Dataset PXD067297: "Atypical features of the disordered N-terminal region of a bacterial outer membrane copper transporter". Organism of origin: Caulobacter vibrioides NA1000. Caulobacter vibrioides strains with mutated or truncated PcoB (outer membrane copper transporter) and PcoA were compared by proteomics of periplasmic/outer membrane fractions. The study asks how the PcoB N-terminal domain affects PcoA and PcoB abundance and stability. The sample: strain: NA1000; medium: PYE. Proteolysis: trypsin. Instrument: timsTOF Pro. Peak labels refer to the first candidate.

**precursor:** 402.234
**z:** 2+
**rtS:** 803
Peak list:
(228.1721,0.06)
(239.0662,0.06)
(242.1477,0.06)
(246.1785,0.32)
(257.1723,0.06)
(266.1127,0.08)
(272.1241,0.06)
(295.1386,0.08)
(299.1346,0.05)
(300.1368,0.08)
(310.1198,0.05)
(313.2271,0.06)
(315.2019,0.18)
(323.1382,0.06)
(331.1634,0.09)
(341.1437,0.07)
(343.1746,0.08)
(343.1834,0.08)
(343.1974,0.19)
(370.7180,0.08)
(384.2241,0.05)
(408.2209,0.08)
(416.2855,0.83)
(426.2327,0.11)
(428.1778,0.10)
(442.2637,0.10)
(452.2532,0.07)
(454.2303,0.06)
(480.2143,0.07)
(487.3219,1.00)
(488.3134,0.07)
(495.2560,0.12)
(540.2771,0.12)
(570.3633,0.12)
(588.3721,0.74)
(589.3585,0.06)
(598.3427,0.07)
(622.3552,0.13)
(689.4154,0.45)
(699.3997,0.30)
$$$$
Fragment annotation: [(246.1785, "y2+"), (416.2855, "y4+"), (487.3219, "y5+"), (588.3721, "y6+"), (689.4154, "y7+"), (570.3633, "y6-H2O+"), (299.1346, "b3-H2O+"), (428.1778, "b5-NH3+"), (540.2771, "b6-H2O+"), (242.1477, "AGI internal"), (343.1974, "TAGI internal")]
Match: NTTAGIVK (high, 99%)
Calculated monoisotopic mass: 802.4549 Da | Explained intensity: 61% | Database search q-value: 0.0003 | Source protein: TonB-dependent receptor (CCNA_02048, A0A0H3C9P0) | Residues: 157-164 | Organism: Caulobacter vibrioides | Measured neutral mass: 802.453 Da | Residues the ladder does not order: G5-I6, V7-K8